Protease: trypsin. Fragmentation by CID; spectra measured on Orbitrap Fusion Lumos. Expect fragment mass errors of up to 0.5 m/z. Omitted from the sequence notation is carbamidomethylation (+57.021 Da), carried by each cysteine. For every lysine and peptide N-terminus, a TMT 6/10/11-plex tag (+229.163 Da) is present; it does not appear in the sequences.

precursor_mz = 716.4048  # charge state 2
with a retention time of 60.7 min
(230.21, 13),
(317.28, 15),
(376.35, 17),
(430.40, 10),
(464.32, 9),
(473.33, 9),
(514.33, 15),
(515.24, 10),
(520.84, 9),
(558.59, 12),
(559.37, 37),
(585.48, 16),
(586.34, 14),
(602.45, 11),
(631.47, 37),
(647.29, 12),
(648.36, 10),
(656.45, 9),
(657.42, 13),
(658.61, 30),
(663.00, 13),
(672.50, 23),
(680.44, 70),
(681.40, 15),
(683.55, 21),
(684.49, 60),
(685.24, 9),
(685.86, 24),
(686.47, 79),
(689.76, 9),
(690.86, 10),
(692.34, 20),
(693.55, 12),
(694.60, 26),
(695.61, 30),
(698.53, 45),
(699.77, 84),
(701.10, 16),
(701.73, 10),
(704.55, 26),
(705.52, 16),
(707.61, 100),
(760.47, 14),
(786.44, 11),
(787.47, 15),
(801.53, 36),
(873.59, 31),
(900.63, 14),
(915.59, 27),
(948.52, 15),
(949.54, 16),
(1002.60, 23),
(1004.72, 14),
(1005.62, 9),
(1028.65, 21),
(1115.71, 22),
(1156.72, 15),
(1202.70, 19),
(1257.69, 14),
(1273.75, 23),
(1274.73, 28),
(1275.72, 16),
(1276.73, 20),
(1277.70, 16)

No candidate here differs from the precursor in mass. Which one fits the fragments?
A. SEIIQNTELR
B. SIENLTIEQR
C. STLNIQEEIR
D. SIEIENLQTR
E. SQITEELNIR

Final answer: D, SIEIENLQTR. b and y ions matched in the spectrum: 8 for A, 9 for B, 5 for C, 15 for D and 5 for E.

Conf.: high
Assignments: {"b1": 317.28, "b2": 430.40, "y9++": 558.59, "b3": 559.37, "y5": 631.47, "b4": 672.50, "precursor-H2O++": 707.61, "y6": 760.47, "b5": 801.53, "y7": 873.59, "b6": 915.59, "y8": 1002.60, "b7": 1028.65, "y9": 1115.71, "b8": 1156.72, "b9": 1257.69}